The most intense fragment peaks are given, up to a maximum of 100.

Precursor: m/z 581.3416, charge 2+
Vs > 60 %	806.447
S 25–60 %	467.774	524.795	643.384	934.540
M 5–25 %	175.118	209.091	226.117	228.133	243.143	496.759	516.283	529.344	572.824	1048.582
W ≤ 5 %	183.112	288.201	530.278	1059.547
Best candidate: INKYNQLLR
Confidence in the match: 99%
Elemental formula: C52H88N16O14
Explained intensity: 90%
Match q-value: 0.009
Residues whose order the peaks leave open: Q6-L7
Peaks accounted for: 175.118 is y1 | 228.133 is b2 | 243.143 is internal NK | 288.201 is y2 | 467.774 is y7++ | 516.283 is y8-NH3++ | 524.795 is y8++ | 529.344 is y4 | 572.824 is prec-NH3++ | 643.384 is y5 | 806.447 is y6 | 934.540 is y7 | 1048.582 is y8

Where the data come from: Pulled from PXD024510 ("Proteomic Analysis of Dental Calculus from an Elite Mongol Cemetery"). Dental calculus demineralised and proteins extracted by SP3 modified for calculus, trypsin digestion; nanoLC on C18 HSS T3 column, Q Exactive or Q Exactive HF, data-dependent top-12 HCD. Sample conditions: organism: Homo sapiens; material: dental calculus (archaeological); extract: SP3 protein extraction, trypsin digest. The enzyme used for digestion was trypsin.